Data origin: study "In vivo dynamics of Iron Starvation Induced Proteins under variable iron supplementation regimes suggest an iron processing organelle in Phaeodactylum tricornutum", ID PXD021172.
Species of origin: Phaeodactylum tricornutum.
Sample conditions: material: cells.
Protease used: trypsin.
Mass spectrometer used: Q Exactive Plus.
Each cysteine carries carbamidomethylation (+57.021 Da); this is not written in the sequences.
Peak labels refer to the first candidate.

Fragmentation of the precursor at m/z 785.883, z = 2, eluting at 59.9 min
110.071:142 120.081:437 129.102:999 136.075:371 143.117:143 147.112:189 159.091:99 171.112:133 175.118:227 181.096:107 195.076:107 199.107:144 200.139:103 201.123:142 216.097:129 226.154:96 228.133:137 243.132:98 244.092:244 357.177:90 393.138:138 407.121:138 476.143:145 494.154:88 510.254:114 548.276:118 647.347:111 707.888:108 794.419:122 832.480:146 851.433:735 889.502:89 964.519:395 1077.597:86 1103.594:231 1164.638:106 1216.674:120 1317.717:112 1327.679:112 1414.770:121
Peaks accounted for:
- y1, 175.118
- y5, 548.276
- y6, 647.347
- y7, 794.419
- y8, 851.433
- y9, 964.519
- y10, 1077.597
- y11, 1164.638
- y12, 1327.679
- b2, 244.092
- b3, 407.121
- b4, 494.154
- b4-H2O, 476.143
- a2, 216.097
- int(IG-CO), 143.117
- int(IG), 171.112
- int(SL), 201.123
- F immonium, 120.081
Best match: NEM[Dioxidation]SLIGFVTSNAR, 90%
Modified residues: dioxidation on M3; Monoisotopic mass: 1569.7457 Da; Share of listed intensity explained: 48%; Backbone bonds with an ion: 9 of 13; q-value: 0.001; Taxon: Phaeodactylum tricornutum; Residues whose order the peaks leave open: N1-E2, T10-A13